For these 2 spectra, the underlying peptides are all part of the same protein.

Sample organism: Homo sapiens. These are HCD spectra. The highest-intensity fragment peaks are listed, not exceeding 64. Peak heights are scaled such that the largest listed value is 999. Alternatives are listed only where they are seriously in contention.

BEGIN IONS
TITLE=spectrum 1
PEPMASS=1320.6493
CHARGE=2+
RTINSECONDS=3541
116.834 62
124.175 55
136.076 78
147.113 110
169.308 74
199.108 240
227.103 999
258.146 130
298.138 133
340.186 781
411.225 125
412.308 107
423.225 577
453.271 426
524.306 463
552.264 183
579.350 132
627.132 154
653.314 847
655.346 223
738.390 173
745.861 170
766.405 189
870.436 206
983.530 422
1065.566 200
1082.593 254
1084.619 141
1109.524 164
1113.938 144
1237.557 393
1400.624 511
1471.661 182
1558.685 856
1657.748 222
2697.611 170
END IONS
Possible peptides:
* PEILAMTNLVSAYQNNDITEFEK (confident, 99%)
Peaks accounted for: y1+ +K 147.113 | y3+ +FE 423.225 | y4+ +E 552.264 | y5+ +T 653.314 | y6+ +I 766.405 | y9+ +NND 1109.524 | y10+ +Q 1237.557 | y11+ +Y 1400.624 | y12+ +A 1471.661 | y13+ +S 1558.685 | y14+ +V 1657.748 | b2+ +PE 227.103 | b3+ +I 340.186 | b4+ +L 453.271 | b5+ +A 524.306 | b6+ +M 655.346 | b8+ +TN 870.436 | b9+ +L 983.530 | b10+ +V 1082.593 | y2-H2O+ 258.146 | b7-H2O+ 738.390 | b10-NH3+ 1065.566 | a2+ 199.108 | imm Y 136.076

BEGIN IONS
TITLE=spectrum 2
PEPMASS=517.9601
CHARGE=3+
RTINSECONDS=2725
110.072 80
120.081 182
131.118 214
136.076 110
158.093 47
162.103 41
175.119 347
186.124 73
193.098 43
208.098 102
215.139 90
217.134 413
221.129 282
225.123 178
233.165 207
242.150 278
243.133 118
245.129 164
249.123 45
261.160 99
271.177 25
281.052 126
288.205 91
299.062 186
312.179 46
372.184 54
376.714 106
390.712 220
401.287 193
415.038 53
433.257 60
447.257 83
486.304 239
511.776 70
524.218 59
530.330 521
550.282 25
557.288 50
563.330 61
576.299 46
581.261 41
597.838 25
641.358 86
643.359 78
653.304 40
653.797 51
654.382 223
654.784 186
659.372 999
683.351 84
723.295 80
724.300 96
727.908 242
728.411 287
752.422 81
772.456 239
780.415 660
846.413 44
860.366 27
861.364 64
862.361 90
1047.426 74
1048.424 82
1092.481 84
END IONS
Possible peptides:
* PFIREHIEELLR (confident, 99%)
Peaks accounted for: y1+ +R 175.119 | y2+ +L 288.205 | y3+ +L 401.287 | y4+ +E 530.330 | y5+ +E 659.372 | y6+ +I 772.456 | y9++ +REH 597.838 | y10++ +I 654.382 | y11++ +F 727.908 | b2+ +PF 245.129 | b5+ +IRE 643.359 | b6+ +H 780.415 | b6++ 390.712 | b7++ +I 447.257 | b8++ +E 511.776 | b9++ +E 576.299 | y1-NH3+ 158.093 | y2-NH3+ 271.177 | y5-H2O+ 641.358 | a2+ 217.134 | a6+ 752.422 | int. IE-CO 215.139 | int. IE-H2O 225.123 | int. FI-CO 233.165 | int. IE 243.133 | int. FI 261.160 | imm H 110.072 | imm F 120.081 | y11++ isotope 728.411

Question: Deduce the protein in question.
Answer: COP9 signalosome complex subunit 2 (COPS2, P61201).

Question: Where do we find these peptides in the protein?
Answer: PEILAMTNLVSAYQNNDITEFEK (306-328), PFIREHIEELLR (341-352).

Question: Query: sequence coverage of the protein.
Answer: Of the 443 residues in the protein, the peptides cover 35, or 8%.